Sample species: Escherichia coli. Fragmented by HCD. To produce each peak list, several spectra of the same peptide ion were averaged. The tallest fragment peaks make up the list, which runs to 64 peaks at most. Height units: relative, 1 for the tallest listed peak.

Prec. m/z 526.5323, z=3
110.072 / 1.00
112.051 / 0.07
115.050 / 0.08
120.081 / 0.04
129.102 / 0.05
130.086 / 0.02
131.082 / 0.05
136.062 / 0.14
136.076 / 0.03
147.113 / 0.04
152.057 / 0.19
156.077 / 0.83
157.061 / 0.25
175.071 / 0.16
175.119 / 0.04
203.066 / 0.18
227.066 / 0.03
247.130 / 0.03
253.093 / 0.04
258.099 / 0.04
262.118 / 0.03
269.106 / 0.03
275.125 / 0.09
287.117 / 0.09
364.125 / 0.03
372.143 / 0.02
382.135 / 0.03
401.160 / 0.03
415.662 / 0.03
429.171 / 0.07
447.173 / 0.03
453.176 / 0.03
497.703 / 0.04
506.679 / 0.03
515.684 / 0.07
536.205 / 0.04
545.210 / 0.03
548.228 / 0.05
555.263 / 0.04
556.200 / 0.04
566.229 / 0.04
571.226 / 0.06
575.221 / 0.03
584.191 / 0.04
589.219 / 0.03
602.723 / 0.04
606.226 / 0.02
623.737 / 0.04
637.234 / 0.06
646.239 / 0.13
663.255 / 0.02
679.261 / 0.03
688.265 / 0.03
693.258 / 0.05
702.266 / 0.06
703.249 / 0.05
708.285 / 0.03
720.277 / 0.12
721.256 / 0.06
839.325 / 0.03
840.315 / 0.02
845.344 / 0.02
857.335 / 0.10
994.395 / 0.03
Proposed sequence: SDEDHHHGDFNMH
Match probability: 99%
Elemental formula: C64H84N22O24S
Calculated monoisotopic mass: 1576.5750 Da
Intensity explained: 73%
Backbone bonds with an ion: 11 of 12
Source protein: High-affinity zinc uptake system protein ZnuA (znuA, P39172)
Organism: Escherichia coli
Assignments:
y1: 156.077
y2: 287.117
y3: 401.160
y4: 548.228
y5: 663.255
y6: 720.277
y7: 857.335
y7++: 429.171
y8: 994.395
y8++: 497.703
y9++: 566.229
y10++: 623.737
y11++: 688.265
b2: 203.066
b5: 584.191
b6: 721.256
b9++: 515.684
b10++: 589.219
b11++: 646.239
y2-H2O: 269.106
y6-H2O: 702.266
y7-H2O: 839.325
y11-H2O++: 679.261
b6-H2O: 703.249
b9-H2O++: 506.679
b11-H2O++: 637.234
a2: 175.071
a5: 556.200
a6: 693.258
internal HH-CO: 247.130
internal DH: 253.093
internal FN: 262.118
internal HH: 275.125
internal EDH-H2O: 364.125
internal EDH: 382.135
internal HHGD: 447.173
immonium H: 110.072
immonium F: 120.081
y7-H2O iso1: 840.315